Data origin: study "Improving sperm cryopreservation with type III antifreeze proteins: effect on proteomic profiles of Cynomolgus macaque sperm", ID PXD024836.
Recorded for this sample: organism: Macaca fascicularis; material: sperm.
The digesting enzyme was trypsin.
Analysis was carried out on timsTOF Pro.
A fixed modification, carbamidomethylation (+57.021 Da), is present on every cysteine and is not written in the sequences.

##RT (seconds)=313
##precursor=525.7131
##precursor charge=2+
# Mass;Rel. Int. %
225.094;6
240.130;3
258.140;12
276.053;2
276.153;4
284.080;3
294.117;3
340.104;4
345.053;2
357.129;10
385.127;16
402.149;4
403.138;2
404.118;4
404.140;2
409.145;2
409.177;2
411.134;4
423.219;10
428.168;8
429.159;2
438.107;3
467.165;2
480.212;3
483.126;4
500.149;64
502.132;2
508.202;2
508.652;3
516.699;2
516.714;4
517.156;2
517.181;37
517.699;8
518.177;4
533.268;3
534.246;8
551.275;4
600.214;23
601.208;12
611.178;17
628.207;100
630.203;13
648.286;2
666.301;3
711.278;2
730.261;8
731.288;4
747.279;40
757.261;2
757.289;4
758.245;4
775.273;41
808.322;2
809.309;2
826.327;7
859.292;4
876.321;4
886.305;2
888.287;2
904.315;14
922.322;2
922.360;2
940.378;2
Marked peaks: -
Suggested sequence: no peptide assigned
Precursor neutral mass: 1049.412 Da